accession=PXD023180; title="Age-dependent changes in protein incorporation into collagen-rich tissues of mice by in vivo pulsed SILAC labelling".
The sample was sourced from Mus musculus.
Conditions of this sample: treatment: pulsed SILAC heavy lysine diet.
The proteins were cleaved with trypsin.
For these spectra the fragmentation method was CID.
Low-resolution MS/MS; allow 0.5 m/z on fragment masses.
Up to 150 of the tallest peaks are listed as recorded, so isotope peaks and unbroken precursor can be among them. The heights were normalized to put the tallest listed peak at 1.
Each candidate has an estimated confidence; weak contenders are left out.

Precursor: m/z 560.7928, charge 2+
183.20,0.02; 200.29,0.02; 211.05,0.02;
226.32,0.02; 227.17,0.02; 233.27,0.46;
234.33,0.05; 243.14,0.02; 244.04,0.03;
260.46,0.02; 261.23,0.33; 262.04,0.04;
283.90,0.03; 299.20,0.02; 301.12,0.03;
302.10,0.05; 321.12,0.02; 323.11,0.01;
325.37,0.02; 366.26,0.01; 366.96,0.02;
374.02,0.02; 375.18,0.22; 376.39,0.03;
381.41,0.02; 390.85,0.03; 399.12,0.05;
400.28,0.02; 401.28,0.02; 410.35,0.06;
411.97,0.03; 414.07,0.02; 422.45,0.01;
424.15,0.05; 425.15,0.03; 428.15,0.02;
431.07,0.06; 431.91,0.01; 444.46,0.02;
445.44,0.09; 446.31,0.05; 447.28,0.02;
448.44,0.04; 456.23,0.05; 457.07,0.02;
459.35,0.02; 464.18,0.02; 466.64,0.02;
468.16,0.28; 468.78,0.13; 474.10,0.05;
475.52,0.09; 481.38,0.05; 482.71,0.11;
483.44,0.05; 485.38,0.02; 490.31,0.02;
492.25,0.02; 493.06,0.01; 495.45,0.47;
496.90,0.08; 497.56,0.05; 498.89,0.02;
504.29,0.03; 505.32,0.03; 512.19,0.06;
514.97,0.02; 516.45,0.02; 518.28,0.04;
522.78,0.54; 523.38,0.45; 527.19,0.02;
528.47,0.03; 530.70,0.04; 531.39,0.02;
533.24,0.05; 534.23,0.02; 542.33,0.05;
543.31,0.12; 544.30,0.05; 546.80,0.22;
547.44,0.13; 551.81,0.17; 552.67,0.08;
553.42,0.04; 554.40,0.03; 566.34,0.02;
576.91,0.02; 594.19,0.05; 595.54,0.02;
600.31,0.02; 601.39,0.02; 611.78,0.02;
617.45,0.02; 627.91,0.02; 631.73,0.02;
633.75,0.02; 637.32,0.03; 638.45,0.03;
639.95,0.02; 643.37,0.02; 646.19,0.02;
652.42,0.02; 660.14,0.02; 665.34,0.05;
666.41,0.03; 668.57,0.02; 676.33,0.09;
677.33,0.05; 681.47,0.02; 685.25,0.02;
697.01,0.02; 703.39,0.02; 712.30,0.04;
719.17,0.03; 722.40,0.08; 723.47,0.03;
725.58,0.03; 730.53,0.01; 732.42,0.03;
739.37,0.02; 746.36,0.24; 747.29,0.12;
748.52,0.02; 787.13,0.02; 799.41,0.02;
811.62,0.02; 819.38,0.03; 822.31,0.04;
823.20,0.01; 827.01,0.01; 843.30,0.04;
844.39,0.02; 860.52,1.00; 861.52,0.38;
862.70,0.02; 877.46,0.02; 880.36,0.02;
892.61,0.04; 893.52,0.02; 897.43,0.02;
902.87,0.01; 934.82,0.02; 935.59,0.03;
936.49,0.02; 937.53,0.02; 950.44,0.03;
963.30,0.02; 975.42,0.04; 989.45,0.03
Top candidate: FINWDAINK
Assignment confidence: 98%
Formula: C53H77N13O14; Error: -0.2 ppm; Explained intensity: 36%; Cleavages seen: 3 of 8; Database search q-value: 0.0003; Source protein: Dermokine (Dmkn, Q6P253); Protein positions: 396-404; Organism: Mus musculus; Residues the ladder does not order: F1-I2, W4-D5, A6-K9
Ion assignments: [(445.44, "y4"), (746.36, "y6"), (860.52, "y7"), (375.18, "b3"), (676.33, "b5"), (542.33, "y5-H2O"), (233.27, "a2"), (261.23, "y2 or b2"), (543.31, "b4-H2O or y5-NH3"), (551.81, "precursor-H2O^2"), (677.33, "b5 13C"), (747.29, "y6 13C"), (861.52, "y7 13C")]